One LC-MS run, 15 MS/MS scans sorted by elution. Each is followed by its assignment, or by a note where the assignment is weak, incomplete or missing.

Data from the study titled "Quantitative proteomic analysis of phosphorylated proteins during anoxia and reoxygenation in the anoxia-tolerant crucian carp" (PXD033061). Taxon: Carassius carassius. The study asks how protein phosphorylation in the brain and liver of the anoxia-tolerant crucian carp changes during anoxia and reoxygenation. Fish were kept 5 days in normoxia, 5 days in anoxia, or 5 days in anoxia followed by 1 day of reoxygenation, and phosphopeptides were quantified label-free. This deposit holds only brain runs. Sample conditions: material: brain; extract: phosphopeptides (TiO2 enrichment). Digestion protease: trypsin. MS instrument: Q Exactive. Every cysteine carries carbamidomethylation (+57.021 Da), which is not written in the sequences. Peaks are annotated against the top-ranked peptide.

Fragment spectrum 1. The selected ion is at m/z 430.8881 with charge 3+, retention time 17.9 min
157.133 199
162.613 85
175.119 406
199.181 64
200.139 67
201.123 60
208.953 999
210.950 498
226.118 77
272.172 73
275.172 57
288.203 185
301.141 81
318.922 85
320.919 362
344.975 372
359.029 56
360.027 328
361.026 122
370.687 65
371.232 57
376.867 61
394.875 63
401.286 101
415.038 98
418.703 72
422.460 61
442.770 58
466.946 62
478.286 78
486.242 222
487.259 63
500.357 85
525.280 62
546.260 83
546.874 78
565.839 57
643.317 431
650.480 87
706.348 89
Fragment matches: no ion series assigned
First choice: no peptide assigned

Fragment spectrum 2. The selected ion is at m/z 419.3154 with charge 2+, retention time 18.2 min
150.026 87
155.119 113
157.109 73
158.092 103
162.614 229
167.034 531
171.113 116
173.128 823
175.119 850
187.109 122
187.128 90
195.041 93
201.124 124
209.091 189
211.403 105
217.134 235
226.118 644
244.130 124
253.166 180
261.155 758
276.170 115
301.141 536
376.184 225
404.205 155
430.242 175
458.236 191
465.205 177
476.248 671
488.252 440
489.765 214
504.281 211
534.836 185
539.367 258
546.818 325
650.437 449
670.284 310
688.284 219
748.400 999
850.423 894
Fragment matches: no ion series assigned
First choice: no reliable match

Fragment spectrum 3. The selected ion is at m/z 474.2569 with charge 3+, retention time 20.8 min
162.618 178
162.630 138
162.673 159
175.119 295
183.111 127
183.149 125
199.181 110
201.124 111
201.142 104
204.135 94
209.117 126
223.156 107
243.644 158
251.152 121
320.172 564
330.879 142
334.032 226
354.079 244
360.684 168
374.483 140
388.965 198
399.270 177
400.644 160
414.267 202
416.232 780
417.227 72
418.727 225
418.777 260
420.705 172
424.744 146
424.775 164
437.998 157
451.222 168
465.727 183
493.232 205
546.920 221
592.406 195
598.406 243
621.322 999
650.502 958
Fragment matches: no ion series assigned
First choice: unidentified

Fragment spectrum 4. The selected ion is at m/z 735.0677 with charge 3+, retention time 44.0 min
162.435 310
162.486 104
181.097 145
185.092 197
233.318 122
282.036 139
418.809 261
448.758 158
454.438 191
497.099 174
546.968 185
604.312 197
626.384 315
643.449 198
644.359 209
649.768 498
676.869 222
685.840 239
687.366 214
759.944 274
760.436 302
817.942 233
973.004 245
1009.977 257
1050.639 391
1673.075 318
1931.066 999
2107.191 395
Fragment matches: no ion series assigned
First choice: unassigned

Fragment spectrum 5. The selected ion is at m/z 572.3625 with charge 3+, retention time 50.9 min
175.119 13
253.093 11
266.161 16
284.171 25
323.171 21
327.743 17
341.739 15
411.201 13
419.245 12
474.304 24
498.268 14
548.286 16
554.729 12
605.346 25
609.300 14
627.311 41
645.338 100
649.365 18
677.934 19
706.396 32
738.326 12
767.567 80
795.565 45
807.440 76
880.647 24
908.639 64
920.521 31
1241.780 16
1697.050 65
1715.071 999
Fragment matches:
175.119 → y1
474.304 → y4
1241.780 → b11
1715.071 → parent
First choice: ALLKVKSTRPFVLSR
Certainty: 40%
Also possible: something unlisted, 60%

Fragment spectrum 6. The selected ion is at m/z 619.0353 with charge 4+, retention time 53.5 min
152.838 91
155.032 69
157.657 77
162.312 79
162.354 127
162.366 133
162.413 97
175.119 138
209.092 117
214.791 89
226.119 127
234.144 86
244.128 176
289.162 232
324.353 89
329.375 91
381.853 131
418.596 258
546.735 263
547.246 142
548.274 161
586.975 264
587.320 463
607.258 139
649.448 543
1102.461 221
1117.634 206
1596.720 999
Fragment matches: no ion series assigned
First choice: unassigned

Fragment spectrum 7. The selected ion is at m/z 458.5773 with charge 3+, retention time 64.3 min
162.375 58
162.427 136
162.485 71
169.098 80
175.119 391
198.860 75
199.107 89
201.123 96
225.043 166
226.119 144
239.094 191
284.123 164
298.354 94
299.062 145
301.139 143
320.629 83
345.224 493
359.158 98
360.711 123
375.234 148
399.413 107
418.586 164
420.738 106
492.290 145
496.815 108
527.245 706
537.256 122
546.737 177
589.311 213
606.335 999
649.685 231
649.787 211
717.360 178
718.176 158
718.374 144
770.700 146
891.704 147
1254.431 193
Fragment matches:
169.098 → internal PA
175.119 → y1
226.119 → b2-18
284.123 → internal PAD
345.224 → y3
492.290 → y4
527.245 → b5
589.311 → y5-17
606.335 → y5
717.360 → y6-17
First choice: DKPADLQNFGLR
Certainty: 90%
Also possible: none close
Precursor mass error: +0.1 ppm; Bond coverage: 5 of 11

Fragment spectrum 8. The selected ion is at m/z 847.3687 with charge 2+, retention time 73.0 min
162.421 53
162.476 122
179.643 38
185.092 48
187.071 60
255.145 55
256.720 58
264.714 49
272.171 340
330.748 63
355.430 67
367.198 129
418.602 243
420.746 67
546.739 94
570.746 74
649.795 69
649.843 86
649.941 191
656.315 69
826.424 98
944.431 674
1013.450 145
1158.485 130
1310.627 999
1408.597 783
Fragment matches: no ion series assigned
First choice: no reliable match

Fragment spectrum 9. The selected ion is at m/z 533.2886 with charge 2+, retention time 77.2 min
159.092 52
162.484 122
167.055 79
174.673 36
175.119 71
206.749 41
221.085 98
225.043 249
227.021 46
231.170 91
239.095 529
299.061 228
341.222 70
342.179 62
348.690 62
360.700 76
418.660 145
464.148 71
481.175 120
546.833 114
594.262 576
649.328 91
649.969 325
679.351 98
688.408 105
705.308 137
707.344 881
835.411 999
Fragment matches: no ion series assigned
First choice: unidentified

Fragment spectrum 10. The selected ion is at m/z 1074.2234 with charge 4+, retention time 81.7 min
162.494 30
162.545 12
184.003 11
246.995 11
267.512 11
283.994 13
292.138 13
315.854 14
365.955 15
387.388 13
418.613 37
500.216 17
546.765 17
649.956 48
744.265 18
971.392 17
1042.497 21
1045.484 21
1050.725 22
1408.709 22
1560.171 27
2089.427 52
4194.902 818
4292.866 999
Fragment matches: no ion series assigned
First choice: unknown

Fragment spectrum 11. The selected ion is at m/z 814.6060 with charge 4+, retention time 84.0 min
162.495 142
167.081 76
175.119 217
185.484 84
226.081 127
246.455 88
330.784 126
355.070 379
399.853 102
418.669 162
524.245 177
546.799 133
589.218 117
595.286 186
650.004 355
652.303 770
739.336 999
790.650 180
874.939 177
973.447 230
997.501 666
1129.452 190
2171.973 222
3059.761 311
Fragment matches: no ion series assigned
First choice: unidentified

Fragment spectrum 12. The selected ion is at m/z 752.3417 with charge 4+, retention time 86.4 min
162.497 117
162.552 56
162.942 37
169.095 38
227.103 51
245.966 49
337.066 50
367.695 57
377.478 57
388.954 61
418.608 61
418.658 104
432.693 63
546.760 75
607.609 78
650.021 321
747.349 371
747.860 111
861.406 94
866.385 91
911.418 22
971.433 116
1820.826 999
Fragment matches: no ion series assigned
First choice: no confident match

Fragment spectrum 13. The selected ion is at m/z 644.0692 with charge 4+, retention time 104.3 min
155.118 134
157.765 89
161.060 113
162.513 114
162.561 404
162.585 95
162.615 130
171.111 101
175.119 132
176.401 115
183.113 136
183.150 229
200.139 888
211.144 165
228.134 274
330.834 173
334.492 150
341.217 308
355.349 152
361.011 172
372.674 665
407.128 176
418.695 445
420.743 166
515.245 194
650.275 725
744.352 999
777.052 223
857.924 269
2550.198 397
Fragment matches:
175.119 → y1
200.139 → a2
228.134 → b2
341.217 → b3
372.674 → y6(2+)
744.352 → y6
First choice: NLLASADDFGKVHLFSNPCSQPR
Certainty: 60%
Also possible: something unlisted, 40%

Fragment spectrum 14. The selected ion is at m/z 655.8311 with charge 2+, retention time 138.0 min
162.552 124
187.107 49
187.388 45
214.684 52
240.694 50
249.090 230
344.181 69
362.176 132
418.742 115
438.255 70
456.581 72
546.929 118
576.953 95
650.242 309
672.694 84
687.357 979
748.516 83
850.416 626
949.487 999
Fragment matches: no ion series assigned
First choice: no peptide assigned

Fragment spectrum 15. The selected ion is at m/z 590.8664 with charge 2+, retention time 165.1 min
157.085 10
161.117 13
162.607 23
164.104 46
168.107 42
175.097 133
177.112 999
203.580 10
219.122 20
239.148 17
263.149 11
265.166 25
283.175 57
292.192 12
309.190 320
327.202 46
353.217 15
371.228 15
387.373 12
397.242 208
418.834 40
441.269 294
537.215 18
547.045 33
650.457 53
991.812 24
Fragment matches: no ion series assigned
First choice: no reliable match